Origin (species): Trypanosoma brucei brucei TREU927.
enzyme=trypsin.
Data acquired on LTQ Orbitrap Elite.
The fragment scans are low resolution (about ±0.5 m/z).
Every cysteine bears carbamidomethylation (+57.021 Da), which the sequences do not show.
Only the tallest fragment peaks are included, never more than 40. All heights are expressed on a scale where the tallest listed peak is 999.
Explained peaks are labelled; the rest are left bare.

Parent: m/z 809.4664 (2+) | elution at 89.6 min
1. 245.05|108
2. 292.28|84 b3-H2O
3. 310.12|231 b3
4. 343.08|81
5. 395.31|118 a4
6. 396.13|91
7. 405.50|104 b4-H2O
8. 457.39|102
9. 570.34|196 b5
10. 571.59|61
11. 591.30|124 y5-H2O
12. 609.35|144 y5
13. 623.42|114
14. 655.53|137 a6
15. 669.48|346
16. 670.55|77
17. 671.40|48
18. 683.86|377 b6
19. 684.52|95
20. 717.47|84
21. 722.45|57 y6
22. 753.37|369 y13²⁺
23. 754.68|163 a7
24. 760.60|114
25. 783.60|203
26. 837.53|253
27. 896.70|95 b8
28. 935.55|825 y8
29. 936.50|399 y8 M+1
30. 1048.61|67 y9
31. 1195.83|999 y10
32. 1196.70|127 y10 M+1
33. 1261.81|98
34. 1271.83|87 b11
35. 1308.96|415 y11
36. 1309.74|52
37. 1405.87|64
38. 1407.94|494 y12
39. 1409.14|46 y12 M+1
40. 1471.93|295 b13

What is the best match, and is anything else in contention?
IPVIFLVNLFDEAK (secure)

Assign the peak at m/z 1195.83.
The signal at m/z 1195.83 corresponds to y10, namely the last 10 residues (FLVNLFDEAK), charge 1+.